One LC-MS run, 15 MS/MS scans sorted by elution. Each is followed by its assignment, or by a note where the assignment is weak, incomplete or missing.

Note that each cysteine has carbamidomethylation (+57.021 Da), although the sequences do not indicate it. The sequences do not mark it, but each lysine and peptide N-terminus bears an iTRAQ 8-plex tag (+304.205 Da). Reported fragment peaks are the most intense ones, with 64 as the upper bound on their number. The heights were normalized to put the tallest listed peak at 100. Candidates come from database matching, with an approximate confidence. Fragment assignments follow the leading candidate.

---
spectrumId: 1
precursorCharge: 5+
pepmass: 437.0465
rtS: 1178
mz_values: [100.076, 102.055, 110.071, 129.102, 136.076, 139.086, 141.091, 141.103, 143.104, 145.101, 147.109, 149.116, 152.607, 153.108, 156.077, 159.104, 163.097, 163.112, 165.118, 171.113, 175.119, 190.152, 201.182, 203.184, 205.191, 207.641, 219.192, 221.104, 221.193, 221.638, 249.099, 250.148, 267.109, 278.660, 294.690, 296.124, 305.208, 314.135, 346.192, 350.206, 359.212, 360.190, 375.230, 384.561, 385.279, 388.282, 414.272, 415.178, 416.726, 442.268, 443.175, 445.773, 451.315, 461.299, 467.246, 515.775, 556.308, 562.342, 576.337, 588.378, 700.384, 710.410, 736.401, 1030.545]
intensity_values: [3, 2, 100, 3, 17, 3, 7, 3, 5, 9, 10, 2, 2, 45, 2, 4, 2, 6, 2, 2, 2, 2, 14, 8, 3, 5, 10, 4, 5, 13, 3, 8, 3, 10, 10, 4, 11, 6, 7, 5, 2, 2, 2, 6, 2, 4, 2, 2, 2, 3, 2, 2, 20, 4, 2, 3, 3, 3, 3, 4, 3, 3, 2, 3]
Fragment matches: 451.315 is y1 +K, 588.378 is y2 +H, 294.690 is y2²⁺, 359.212 is y3²⁺ +E, 416.726 is y4²⁺ +D, 467.246 is y5²⁺ +T, 1030.545 is y6 +P, 515.775 is y6²⁺, 442.268 is b1 +H, 221.638 is b1²⁺, 250.148 is b2²⁺ +G, 556.308 is b3 +G, 278.660 is b3²⁺, 360.190 is b4²⁺ +Y, 576.337 is b5²⁺ +K, 384.561 is b5³⁺, 700.384 is y3-NH3, 350.206 is y3-H2O²⁺, 414.272 is a1, 249.099 is int EH-H2O, 267.109 is int EH, 296.124 is int PTD-H2O, 314.135 is int PTD, 443.175 is int PTDE, 710.410 is int GGYK, 102.055 is imm E, 110.071 is imm H, 136.076 is imm Y, 305.208 is cleaved tag
Leading candidate: HGGYKPTDEHK
Match confidence: secure
Not ruled out: n/a

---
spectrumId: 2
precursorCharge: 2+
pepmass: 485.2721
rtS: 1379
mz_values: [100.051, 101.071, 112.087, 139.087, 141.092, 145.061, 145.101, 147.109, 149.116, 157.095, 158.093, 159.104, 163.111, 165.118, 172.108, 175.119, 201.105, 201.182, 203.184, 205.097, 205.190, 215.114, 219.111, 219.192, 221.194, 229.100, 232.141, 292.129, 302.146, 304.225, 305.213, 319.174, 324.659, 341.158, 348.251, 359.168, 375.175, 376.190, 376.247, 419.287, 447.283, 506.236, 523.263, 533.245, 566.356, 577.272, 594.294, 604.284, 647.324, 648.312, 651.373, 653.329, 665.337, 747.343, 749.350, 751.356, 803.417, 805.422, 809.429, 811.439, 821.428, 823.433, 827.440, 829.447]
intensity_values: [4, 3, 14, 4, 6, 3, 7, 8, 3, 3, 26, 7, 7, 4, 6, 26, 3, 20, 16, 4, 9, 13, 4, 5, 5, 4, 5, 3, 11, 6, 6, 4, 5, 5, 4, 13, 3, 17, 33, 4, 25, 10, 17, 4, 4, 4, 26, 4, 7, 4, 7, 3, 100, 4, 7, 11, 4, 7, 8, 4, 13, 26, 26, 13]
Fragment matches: 175.119 is y1 +R, 232.141 is y2 +G, 319.174 is y3 +S, 376.190 is y4 +G, 523.263 is y5 +F, 594.294 is y6 +A, 376.247 is b1 +A, 447.283 is b2 +A, 651.373 is b4 +FG, 158.093 is y1-NH3, 215.114 is y2-NH3, 302.146 is y3-NH3, 359.168 is y4-NH3, 506.236 is y5-NH3, 577.272 is y6-NH3, 348.251 is a1, 419.287 is a2, 566.356 is a3, 292.129 is int FGS, 112.087 is imm R-NH3, 305.213 is cleaved tag
Leading candidate: AAFGSGR
Match confidence: secure
Not ruled out: n/a

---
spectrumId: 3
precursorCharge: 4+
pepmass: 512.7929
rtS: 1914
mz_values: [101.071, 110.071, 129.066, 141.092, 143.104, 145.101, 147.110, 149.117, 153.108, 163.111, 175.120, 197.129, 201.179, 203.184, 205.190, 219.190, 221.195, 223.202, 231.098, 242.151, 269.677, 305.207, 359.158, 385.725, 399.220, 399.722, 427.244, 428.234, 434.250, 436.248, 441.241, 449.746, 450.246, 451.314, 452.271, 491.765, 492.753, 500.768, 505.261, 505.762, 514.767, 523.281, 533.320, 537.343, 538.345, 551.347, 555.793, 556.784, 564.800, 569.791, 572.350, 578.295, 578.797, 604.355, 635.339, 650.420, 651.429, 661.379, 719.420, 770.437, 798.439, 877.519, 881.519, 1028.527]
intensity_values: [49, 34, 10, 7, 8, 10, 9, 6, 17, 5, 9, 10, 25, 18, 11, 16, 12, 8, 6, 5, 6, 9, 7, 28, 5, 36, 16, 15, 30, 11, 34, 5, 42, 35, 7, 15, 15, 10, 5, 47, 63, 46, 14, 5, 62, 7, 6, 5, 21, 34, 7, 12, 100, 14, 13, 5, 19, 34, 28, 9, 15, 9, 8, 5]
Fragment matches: 451.314 is y1 +K, 538.345 is y2 +S, 269.677 is y2²⁺, 651.429 is y3 +I, 434.250 is b1 +E, 533.320 is b2 +V, 604.355 is b3 +A, 661.379 is b4 +G, 798.439 is b5 +H, 399.722 is b5²⁺, 450.246 is b6²⁺ +T, 1028.527 is b7 +E, 514.767 is b7²⁺, 578.797 is b8²⁺ +Q, 635.339 is b9²⁺ +L, 441.241 is b6-H2O²⁺, 505.762 is b7-H2O²⁺, 569.791 is b8-H2O²⁺, 770.437 is a5, 129.066 is int AG, 231.098 is int TE, 242.151 is int QL, 101.071 is imm Q, 110.071 is imm H
Leading candidate: EVAGHTEQLQISK
Match confidence: secure
Not ruled out: n/a

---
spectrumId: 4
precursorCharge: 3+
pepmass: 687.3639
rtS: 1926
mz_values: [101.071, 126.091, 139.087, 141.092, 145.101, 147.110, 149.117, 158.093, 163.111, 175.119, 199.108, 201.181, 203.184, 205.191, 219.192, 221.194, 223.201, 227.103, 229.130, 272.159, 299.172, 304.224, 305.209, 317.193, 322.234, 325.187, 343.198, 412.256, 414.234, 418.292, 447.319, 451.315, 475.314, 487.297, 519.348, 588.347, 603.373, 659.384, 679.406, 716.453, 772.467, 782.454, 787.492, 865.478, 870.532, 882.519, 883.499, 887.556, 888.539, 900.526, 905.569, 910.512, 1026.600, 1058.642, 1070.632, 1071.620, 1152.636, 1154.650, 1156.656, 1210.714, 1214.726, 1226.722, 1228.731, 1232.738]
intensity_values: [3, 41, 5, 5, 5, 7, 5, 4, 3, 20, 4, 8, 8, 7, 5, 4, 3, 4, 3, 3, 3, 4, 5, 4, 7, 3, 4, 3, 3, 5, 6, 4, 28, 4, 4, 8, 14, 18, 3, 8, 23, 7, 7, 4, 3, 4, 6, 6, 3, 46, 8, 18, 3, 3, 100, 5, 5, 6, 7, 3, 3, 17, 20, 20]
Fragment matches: 451.315 is y1 +K, 418.292 is b1 +L, 519.348 is b2 +T, 865.478 is b5 +MSQ, 101.071 is imm Q
Leading candidate: LTMSQASPEASSDK
Match confidence: uncertain
Not ruled out: n/a

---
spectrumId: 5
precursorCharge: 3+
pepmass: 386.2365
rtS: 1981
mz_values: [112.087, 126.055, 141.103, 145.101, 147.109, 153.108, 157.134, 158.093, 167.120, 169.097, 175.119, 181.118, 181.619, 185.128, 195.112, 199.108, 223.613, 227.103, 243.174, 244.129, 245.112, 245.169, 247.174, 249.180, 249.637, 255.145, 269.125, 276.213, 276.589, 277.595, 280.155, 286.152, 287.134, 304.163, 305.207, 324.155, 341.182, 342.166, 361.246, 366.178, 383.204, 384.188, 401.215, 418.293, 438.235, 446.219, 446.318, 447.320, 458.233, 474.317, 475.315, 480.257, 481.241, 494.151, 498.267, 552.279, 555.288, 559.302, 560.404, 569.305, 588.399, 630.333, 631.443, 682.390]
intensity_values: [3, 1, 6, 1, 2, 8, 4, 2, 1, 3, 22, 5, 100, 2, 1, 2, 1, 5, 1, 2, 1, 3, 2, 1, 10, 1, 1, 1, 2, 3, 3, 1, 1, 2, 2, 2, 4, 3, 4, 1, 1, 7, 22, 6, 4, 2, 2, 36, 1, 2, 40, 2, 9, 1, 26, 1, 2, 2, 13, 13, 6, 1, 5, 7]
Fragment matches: 175.119 is y1 +R, 401.215 is y3 +EP, 498.267 is y4 +P, 249.637 is y4²⁺, 418.293 is b1 +L, 158.093 is y1-NH3, 255.145 is y2-NH3, 383.204 is y3-H2O, 384.188 is y3-NH3, 480.257 is y4-H2O, 481.241 is y4-NH3, 631.443 is a3, 324.155 is int PEP, 112.087 is imm R-NH3
Leading candidate: LIQPEPR
Match confidence: probable
Not ruled out: n/a

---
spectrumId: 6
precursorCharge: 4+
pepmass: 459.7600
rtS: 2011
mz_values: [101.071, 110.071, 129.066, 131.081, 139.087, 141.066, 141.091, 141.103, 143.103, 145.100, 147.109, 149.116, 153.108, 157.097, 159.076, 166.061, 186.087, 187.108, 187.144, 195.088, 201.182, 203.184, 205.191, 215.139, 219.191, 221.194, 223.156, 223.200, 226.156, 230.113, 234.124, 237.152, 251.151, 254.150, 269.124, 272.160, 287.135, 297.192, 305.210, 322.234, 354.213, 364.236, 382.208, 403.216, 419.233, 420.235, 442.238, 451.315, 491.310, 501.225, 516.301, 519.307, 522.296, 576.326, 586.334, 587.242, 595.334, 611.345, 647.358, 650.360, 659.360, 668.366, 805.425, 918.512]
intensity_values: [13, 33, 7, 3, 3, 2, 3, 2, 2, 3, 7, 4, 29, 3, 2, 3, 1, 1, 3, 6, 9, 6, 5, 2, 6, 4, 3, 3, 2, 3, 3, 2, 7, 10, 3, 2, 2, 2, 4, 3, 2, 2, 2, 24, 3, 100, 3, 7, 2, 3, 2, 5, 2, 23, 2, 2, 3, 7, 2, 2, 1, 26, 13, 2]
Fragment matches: 451.315 is y1 +K, 611.345 is y2 +C, 668.366 is y3 +G, 403.216 is y4²⁺ +H, 516.301 is y6²⁺ +LL, 595.334 is y8²⁺ +GT, 659.360 is y10²⁺ +GA, 420.235 is b1 +D, 519.307 is b2 +V, 576.326 is b3 +G, 647.358 is b4 +A, 805.425 is b6 +GT, 918.512 is b7 +L, 586.334 is y8-H2O²⁺, 650.360 is y10-H2O²⁺, 491.310 is a2, 101.071 is int GA-CO, 129.066 is int GA, 131.081 is int GT-CO, 141.066 is int GT-H2O, 157.097 is int VG, 159.076 is int GT, 186.087 is int GAG, 187.144 is int TL-CO, 195.088 is int HG, 215.139 is int TL, 223.156 is int LH-CO, 230.113 is int AGT, 251.151 is int LH, 254.150 is int GTL-H2O, 272.160 is int GTL, 287.135 is int GAGT, 110.071 is imm H, 305.210 is cleaved tag
Leading candidate: DVGAGTLLHGCK
Match confidence: secure
Not ruled out: n/a

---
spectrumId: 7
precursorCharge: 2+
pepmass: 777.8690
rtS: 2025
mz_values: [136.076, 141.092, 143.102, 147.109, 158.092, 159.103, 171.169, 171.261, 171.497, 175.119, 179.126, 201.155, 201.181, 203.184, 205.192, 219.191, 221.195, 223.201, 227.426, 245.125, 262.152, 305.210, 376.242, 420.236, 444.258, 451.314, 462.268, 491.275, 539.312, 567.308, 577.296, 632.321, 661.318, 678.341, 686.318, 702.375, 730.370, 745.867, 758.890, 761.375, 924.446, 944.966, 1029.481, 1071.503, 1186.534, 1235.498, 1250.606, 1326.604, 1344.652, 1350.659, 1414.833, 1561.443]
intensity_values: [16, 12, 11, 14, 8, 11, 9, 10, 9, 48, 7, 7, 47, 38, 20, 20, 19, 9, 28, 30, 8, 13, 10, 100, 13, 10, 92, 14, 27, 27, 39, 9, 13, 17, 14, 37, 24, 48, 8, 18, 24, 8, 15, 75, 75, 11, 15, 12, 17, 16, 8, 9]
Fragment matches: 175.119 is y1 +R, 262.152 is y2 +S, 462.268 is y4 +SI, 577.296 is y5 +D, 678.341 is y6 +T, 420.236 is b1 +D, 567.308 is b2 +F, 730.370 is b3 +Y, 158.092 is y1-NH3, 245.125 is y2-NH3, 444.258 is y4-H2O, 661.318 is y6-NH3, 761.375 is y7-CH4SO, 924.446 is y8-CH4SO, 1071.503 is y9-CH4SO, 1029.481 is b6-CH4SO, 539.312 is a2, 702.375 is a3, 136.076 is imm Y, 305.210 is cleaved tag
Leading candidate: DFYM[+15.9949]TDSISR
Match confidence: secure
Not ruled out: n/a

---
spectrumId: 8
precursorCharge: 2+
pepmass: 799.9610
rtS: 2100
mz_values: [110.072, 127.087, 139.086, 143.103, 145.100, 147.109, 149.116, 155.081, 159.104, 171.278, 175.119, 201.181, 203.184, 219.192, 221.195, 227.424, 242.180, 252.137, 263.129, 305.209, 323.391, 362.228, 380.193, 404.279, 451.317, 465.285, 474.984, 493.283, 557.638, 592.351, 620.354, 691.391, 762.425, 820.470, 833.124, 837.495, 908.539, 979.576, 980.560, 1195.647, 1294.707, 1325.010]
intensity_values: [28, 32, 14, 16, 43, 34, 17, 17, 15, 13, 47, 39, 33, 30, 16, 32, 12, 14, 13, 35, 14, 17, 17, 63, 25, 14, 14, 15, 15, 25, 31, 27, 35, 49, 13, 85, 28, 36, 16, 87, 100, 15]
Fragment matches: 175.119 is y1 +R, 837.495 is y8, 908.539 is y9 +A, 979.576 is y10 +A, 1195.647 is y12 +SE, 404.279 is b1 +V, 620.354 is b3 +SE, 691.391 is b4 +A, 762.425 is b5 +A, 820.470 is y8-NH3, 592.351 is a3, 127.087 is int PG-CO, 155.081 is int PG, 252.137 is int PPG, 380.193 is int PPGQ
Leading candidate: VSEAAPPGQLVAR
Match confidence: probable
Not ruled out: n/a

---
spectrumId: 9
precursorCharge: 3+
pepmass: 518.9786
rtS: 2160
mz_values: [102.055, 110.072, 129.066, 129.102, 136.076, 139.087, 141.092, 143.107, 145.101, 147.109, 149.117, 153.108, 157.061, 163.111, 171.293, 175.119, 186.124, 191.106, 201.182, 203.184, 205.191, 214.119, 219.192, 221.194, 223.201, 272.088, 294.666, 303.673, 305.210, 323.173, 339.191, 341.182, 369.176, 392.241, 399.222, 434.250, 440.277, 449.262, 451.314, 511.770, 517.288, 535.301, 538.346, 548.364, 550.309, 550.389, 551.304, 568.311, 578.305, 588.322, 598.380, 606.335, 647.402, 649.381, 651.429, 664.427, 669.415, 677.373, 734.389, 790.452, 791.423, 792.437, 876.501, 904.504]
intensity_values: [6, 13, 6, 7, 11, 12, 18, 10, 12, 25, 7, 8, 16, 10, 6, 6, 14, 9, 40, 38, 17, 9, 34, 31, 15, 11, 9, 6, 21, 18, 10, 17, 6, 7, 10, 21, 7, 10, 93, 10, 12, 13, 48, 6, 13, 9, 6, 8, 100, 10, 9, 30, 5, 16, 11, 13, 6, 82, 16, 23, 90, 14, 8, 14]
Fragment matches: 451.314 is y1 +K, 538.346 is y2 +S, 651.429 is y3 +L, 434.250 is b1 +E, 535.301 is b2 +T, 606.335 is b3 +A, 677.373 is b4 +A, 734.389 is b5 +G, 791.423 is b6 +G, 904.504 is b7 +L, 517.288 is b2-H2O, 588.322 is b3-H2O, 649.381 is a4, 876.501 is a7, 102.055 is imm E, 305.210 is cleaved tag
Leading candidate: ETAAGGLLSK
Match confidence: secure
Not ruled out: n/a

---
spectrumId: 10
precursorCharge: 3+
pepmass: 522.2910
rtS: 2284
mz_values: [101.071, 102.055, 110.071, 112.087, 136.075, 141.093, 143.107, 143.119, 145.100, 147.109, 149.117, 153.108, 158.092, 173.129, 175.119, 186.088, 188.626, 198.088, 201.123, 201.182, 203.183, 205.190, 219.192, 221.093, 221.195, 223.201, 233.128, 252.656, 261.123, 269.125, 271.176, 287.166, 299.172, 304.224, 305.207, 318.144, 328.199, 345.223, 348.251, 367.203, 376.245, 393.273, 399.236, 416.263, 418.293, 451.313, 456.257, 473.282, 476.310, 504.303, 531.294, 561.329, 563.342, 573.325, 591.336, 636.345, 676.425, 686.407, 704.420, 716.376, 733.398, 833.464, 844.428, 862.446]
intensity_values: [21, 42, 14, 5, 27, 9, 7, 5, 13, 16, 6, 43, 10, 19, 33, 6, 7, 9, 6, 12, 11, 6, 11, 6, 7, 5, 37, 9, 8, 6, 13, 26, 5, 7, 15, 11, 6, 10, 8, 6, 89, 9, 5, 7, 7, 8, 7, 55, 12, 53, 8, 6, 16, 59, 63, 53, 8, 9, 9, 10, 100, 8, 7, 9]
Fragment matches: 175.119 is y1 +R, 531.294 is y9²⁺, 376.245 is b1 +A, 504.303 is b2 +Q, 158.092 is y1-NH3, 456.257 is y4-H2O, 348.251 is a1, 476.310 is a2, 101.071 is imm Q, 102.055 is imm E, 112.087 is imm R-NH3
Leading candidate: AQQQLAFLEGR
Match confidence: outside chance
Not ruled out: n/a

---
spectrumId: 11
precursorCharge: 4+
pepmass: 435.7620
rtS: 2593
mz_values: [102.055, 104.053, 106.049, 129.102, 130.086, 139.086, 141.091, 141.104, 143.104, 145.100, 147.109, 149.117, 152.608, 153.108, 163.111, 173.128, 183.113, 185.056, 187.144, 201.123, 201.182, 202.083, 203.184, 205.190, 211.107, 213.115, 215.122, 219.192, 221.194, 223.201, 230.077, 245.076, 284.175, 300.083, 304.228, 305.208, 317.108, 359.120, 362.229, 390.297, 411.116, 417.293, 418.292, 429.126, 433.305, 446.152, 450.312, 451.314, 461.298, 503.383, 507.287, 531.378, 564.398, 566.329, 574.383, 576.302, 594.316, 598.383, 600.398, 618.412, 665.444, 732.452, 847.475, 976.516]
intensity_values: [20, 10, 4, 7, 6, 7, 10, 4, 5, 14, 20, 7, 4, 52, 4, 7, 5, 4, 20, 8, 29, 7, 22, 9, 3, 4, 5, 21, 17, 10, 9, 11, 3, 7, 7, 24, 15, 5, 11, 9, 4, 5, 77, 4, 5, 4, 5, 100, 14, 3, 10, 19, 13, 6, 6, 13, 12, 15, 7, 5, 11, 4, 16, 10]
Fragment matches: 451.314 is y1 +K, 564.398 is y2 +I, 665.444 is y3 +T, 418.292 is b1 +L, 531.378 is b2 +L, 618.412 is b3 +S, 732.452 is b4 +N, 847.475 is b5 +D, 976.516 is b6 +E, 433.305 is y1-H2O, 600.398 is b3-H2O, 390.297 is a1, 503.383 is a2, 317.108 is int SND, 102.055 is imm E, 305.208 is cleaved tag
Leading candidate: LLSNDEVTIK
Match confidence: secure
Not ruled out: n/a

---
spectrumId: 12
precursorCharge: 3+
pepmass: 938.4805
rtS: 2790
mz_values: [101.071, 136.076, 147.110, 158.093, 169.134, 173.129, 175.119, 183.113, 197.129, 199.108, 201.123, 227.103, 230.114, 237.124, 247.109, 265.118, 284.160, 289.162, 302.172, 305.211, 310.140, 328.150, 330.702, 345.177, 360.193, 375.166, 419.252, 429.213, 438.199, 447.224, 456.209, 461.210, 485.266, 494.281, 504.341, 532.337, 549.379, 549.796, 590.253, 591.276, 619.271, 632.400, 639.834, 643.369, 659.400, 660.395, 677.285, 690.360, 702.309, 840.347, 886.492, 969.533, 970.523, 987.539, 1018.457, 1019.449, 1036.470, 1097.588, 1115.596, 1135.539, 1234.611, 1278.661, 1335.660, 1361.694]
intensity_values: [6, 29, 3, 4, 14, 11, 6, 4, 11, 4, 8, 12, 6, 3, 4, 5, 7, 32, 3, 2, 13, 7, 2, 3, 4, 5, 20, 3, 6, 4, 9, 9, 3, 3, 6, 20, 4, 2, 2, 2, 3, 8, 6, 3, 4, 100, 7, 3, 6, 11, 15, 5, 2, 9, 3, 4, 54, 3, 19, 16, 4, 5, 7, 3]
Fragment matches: 175.119 is y1 +R, 289.162 is y3 +GG, 461.210 is y5 +GD, 590.253 is y6 +E, 677.285 is y7 +S, 840.347 is y8 +Y, 1036.470 is y10 +PV, 1135.539 is y11 +V, 1234.611 is y12 +V, 1335.660 is y13 +T, 419.252 is b1 +N, 532.337 is b2 +L, 660.395 is b3 +Q, 886.492 is b5 +PE, 987.539 is b6 +T, 1115.596 is b7 +Q, 1278.661 is b8 +Y, 158.093 is y1-NH3, 1018.457 is y10-H2O, 1019.449 is y10-NH3, 643.369 is b3-NH3, 969.533 is b6-H2O, 970.523 is b6-NH3, 1097.588 is b7-H2O, 1361.694 is b9-H2O, 504.341 is a2, 632.400 is a3, 169.134 is int VP-CO, 173.129 is int TV-CO, 183.113 is int TV-H2O, 197.129 is int VP, 199.108 is int PE-CO, 201.123 is int TV, 227.103 is int PE, 230.114 is int TQ, 237.124 is int YT-CO, 247.109 is int YT-H2O, 265.118 is int YT, 284.160 is int TVT-H2O, 302.172 is int TVT, 310.140 is int PET-H2O, 328.150 is int PET, 360.193 is int PVY, 447.224 is int PVYS, 456.209 is int QPET, 619.271 is int PETQY, 101.071 is imm Q, 136.076 is imm Y, 305.211 is cleaved tag
Leading candidate: NLQPETQYTVTVVPVYSEGDGGR
Match confidence: secure
Not ruled out: n/a

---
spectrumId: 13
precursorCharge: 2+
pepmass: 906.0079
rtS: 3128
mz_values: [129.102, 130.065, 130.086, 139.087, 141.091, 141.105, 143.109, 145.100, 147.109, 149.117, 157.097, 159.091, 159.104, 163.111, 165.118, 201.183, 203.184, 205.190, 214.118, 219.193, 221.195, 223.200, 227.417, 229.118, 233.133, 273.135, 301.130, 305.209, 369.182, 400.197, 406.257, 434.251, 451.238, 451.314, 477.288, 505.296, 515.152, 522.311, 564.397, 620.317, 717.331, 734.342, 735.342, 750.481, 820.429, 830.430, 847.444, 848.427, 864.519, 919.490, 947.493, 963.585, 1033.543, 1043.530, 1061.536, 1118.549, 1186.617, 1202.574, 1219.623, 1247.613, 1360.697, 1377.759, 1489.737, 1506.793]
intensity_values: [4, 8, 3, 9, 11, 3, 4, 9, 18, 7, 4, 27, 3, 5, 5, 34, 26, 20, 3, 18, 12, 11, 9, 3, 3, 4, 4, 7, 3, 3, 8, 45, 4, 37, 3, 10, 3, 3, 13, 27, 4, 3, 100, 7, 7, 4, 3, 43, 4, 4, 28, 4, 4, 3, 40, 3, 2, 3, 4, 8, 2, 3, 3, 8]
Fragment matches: 451.314 is y1 +K, 564.397 is y2 +L, 750.481 is y3 +W, 864.519 is y4 +N, 963.585 is y5 +V, 1377.759 is y9, 434.251 is b1 +E, 505.296 is b2 +A, 620.317 is b3 +D, 735.342 is b4 +D, 848.427 is b5 +I, 947.493 is b6 +V, 1061.536 is b7 +N, 1247.613 is b8 +W, 1360.697 is b9 +L, 717.331 is b4-H2O, 1043.530 is b7-H2O, 406.257 is a1, 477.288 is a2, 820.429 is a5, 1033.543 is a7, 1219.623 is a8, 214.118 is int VN, 229.118 is int DI, 400.197 is int VNW, 159.091 is imm W, 305.209 is cleaved tag
Leading candidate: EADDIVNWLK
Match confidence: secure
Not ruled out: n/a

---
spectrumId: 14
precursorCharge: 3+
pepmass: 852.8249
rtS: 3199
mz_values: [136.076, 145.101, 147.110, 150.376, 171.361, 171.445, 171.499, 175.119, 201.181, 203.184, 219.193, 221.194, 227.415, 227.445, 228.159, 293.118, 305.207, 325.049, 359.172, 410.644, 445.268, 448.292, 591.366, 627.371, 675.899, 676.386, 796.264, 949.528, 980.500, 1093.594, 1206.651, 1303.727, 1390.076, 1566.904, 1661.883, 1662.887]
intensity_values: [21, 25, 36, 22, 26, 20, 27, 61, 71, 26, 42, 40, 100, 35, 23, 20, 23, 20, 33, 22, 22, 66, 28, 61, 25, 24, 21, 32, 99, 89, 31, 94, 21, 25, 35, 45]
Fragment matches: 175.119 is y1 +R, 980.500 is y8, 1093.594 is y9 +L, 1206.651 is y10 +L, 1303.727 is y11 +P, 1661.883 is y14 +PFN, 448.292 is b3²⁺ +TGK, 627.371 is b6²⁺ +PFN, 675.899 is b7²⁺ +P, 445.268 is b2-H2O, 359.172 is int PFN, 136.076 is imm Y, 1662.887 is y14 isotope
Leading candidate: TGKPFNPLLGETYELIR
Match confidence: probable
Not ruled out: n/a

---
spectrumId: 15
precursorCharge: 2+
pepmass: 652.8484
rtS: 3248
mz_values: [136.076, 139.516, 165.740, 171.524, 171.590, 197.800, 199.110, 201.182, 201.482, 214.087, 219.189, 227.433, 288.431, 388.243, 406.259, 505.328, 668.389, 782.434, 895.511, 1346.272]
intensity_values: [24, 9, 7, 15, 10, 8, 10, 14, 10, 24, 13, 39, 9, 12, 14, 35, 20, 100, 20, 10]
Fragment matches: 406.259 is b1 +T, 505.328 is b2 +V, 668.389 is b3 +Y, 782.434 is b4 +N, 895.511 is b5 +I, 136.076 is imm Y
Leading candidate: TVYNIFM[+15.9949]P
Match confidence: secure
Not ruled out: n/a

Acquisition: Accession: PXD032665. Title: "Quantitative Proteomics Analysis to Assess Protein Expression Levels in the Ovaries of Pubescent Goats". Sample source (organism): Capra hircus. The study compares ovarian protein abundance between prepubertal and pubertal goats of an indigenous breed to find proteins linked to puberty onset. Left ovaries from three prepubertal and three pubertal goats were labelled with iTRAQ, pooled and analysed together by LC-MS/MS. The sample: strain: Anhui white goat; material: ovary; itraq mix: prepubertal and pubertal ovaries. Proteolysis was carried out with trypsin. Acquisition was done on Q Exactive HF.